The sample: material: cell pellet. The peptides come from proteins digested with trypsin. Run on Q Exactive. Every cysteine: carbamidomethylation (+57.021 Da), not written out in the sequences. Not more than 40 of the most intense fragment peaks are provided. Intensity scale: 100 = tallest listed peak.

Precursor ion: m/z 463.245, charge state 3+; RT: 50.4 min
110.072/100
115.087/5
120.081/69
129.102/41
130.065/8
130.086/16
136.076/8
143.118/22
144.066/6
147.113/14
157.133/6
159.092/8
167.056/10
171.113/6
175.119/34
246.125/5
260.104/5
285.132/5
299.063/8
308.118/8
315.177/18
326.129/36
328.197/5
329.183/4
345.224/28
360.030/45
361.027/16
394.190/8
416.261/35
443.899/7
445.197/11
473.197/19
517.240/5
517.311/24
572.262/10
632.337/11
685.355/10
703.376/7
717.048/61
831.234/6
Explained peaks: y1 +R = 175.119, y3 +GI = 345.224, y4 +A = 416.261, y5 +T = 517.311, y6 +D = 632.337, y7 +A = 703.376, b3 +GMH = 326.129, b4 +F = 473.197, b5 +V = 572.262, b6 +L = 685.355, y3-NH3 = 328.197, b3-H2O = 308.118, internal GI-CO = 143.118, internal GI = 171.113, internal HF = 285.132, imm(H) = 110.072, imm(F) = 120.081
Match: GMHFVLADTAGIR (99%)
Chemical formula: C61H98N18O17S
Calculated monoisotopic mass: 1386.7078 Da
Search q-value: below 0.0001
Order not shown by the fragments: G1-H3, G11-I12